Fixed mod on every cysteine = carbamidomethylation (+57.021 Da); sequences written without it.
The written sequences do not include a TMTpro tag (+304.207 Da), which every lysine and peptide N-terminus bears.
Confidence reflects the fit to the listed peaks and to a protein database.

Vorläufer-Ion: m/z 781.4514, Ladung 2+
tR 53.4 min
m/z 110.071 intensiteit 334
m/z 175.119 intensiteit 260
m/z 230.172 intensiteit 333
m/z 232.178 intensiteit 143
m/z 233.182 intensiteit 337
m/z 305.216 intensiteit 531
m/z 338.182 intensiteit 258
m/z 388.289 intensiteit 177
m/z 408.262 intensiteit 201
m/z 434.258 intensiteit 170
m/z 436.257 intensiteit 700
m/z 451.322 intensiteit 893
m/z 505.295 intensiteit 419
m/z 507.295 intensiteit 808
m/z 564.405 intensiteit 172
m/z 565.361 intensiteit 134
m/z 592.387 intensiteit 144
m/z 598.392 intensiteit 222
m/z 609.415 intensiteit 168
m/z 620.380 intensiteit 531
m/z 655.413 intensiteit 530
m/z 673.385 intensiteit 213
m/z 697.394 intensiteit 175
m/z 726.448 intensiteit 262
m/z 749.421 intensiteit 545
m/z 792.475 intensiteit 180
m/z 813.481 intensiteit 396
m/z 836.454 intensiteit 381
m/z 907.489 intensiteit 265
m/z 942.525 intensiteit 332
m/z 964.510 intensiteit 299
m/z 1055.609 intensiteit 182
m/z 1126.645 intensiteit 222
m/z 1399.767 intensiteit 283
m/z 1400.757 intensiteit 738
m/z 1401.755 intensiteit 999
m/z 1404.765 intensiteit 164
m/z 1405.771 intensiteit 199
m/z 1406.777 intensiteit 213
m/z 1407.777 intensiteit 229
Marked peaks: 451.322 y1; 598.392 y2; 655.413 y3; 726.448 y4; 813.481 y5; 942.525 y6; 1055.609 y7; 1126.645 y8; 436.257 b1; 507.295 b2; 620.380 b3; 749.421 b4; 836.454 b5; 907.489 b6; 964.510 b7; 408.262 a1; 592.387 a3; 305.216 whole tag
Assignment: MAIESAGFK (99%)
Theoretical neutral mass: 1560.8831 Da
Intensity explained: 54%
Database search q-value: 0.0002
Protein: Calpain-1 catalytic subunit (CAPN1, P07384)
Species: Homo sapiens

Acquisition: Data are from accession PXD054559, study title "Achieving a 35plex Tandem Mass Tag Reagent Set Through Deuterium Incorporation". In terms of species, the sample is from Homo sapiens. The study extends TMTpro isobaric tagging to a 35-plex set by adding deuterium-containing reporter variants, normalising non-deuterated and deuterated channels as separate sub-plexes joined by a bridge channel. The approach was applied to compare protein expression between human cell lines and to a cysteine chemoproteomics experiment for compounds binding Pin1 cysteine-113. Recorded for this sample: material: cells. For digestion, trypsin was used. Fragmentation method: HCD.